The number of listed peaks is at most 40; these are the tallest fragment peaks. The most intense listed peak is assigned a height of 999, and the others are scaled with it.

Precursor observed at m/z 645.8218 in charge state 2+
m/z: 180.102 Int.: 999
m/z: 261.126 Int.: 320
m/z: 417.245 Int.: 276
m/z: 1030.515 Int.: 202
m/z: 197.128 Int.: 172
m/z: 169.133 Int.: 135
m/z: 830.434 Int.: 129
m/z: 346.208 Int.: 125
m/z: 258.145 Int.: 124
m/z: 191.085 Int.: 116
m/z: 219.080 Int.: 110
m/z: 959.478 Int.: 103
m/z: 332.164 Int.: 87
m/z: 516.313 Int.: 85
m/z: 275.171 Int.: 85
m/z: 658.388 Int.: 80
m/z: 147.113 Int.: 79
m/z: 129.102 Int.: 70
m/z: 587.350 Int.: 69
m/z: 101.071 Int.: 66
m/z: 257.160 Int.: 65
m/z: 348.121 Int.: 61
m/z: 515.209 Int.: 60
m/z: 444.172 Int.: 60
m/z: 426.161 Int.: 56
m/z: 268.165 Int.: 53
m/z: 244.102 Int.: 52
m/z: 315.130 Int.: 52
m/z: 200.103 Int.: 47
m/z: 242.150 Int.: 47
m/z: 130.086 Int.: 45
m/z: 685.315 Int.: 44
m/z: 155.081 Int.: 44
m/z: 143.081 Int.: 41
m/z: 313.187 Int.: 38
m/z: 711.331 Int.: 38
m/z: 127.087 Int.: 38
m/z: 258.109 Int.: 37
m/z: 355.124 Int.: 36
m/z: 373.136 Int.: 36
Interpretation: IM[+15.9949]AEGDAAVAAQK
Reliability: secure, 99%
Molecular formula: C53H91N15O20S
Theoretical neutral mass: 1289.6286 Da
Error: +0.4 ppm
Matched intensity: 65%
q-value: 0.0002
Observed mass: 1289.629 Da
Peak annotations:
m/z: 180.102 Int.: 999 n/a
m/z: 261.126 Int.: 320 b_2
m/z: 417.245 Int.: 276 y_4
m/z: 1030.515 Int.: 202 y_11
m/z: 197.128 Int.: 172 b_2-CH4SO
m/z: 169.133 Int.: 135 n/a
m/z: 830.434 Int.: 129 y_9
m/z: 346.208 Int.: 125 y_3
m/z: 258.145 Int.: 124 y_2-NH3
m/z: 191.085 Int.: 116 M[+15.9949]A-CO internal
m/z: 219.080 Int.: 110 M[+15.9949]A internal
m/z: 959.478 Int.: 103 y_10
m/z: 332.164 Int.: 87 b_3
m/z: 516.313 Int.: 85 y_5
m/z: 275.171 Int.: 85 y_2
m/z: 658.388 Int.: 80 y_7
m/z: 147.113 Int.: 79 y_1
m/z: 129.102 Int.: 70 y_1-H2O
m/z: 587.350 Int.: 69 y_6
m/z: 101.071 Int.: 66 immonium Q
m/z: 257.160 Int.: 65 y_2-H2O
m/z: 348.121 Int.: 61 M[+15.9949]AE internal
m/z: 515.209 Int.: 60 n/a
m/z: 444.172 Int.: 60 n/a
m/z: 426.161 Int.: 56 n/a
m/z: 268.165 Int.: 53 b_3-CH4SO
m/z: 244.102 Int.: 52 n/a
m/z: 315.130 Int.: 52 GDAA internal
m/z: 200.103 Int.: 47 AQ internal
m/z: 242.150 Int.: 47 AAV internal
m/z: 130.086 Int.: 45 y_1-NH3
m/z: 685.315 Int.: 44 n/a
m/z: 155.081 Int.: 44 n/a
m/z: 143.081 Int.: 41 AA internal
m/z: 313.187 Int.: 38 AAVA internal
m/z: 711.331 Int.: 38 b_8-CH4SO
m/z: 127.087 Int.: 38 n/a
m/z: 258.109 Int.: 37 AEG internal
m/z: 355.124 Int.: 36 n/a
m/z: 373.136 Int.: 36 AEGD internal

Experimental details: Derived from Synechococcus elongatus PCC 7942 = FACHB-805. The study examines how thylakoid membranes and photosynthetic complexes are formed in the cyanobacterium Synechococcus elongatus PCC 7942. Thylakoid biogenesis was modulated by light: cultures were grown 14 days under growth light or high light, then the high-light culture was moved to low light for 5 days. Thylakoid membrane proteomes were compared across these stages by label-free quantification. Experimental condition: strain: PCC 7942; material: isolated thylakoid membranes; genotype: wild type; medium: BG11; treatment: growth light (40 µmol photons m-2 s-1); time: 14 days. Cleavage enzyme: trypsin. Spectra from Q Exactive.